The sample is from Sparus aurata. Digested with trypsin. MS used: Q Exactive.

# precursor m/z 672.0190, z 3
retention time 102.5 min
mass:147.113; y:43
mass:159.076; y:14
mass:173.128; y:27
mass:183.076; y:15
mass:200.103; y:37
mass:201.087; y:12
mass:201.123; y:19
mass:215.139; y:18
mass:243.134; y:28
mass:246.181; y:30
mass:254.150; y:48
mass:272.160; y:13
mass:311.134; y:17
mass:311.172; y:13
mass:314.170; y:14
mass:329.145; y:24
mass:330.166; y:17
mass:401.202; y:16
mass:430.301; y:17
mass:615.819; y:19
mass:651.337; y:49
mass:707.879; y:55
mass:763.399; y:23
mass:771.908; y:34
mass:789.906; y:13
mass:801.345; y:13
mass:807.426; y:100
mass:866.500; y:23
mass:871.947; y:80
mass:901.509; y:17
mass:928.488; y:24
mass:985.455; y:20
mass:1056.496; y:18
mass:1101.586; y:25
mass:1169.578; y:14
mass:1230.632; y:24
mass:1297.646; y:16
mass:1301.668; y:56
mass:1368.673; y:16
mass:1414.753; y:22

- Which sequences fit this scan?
  1. ASLEAQIAEAEERGELAVK (high, 99%)

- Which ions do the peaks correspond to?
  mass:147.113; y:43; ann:y1
mass:159.076; y:14; ann:b2
mass:173.128; y:27; ann:int(SL-CO)
mass:183.076; y:15; ann:int(EA-H2O)
mass:200.103; y:37; ann:int(AQ)
mass:201.087; y:12; ann:int(EA)
mass:201.123; y:19; ann:int(SL)
mass:215.139; y:18; ann:int(LE-CO)
mass:243.134; y:28; ann:int(LE)
mass:246.181; y:30; ann:y2
mass:254.150; y:48; ann:b3-H2O
mass:272.160; y:13; ann:b3
mass:311.134; y:17; ann:int(EAQ-H2O)
mass:311.172; y:13; ann:?
mass:314.170; y:14; ann:int(LEA)
mass:329.145; y:24; ann:int(EAQ)
mass:330.166; y:17; ann:int(SLE)
mass:401.202; y:16; ann:b4
mass:430.301; y:17; ann:y4
mass:615.819; y:19; ann:y11(2+)
mass:651.337; y:49; ann:y12(2+)
mass:707.879; y:55; ann:y13(2+)
mass:763.399; y:23; ann:y14-NH3(2+)
mass:771.908; y:34; ann:y14(2+)
mass:789.906; y:13; ann:?
mass:801.345; y:13; ann:?
mass:807.426; y:100; ann:y15(2+)
mass:866.500; y:23; ann:?
mass:871.947; y:80; ann:y16(2+)
mass:901.509; y:17; ann:y8
mass:928.488; y:24; ann:y17(2+)
mass:985.455; y:20; ann:?
mass:1056.496; y:18; ann:?
mass:1101.586; y:25; ann:y10
mass:1169.578; y:14; ann:?
mass:1230.632; y:24; ann:y11
mass:1297.646; y:16; ann:?
mass:1301.668; y:56; ann:y12
mass:1368.673; y:16; ann:?
mass:1414.753; y:22; ann:y13

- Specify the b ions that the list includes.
  b2, b3 and b4.

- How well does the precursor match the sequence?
  Theoretical m/z = 672.0199, thus error = -1.3 ppm.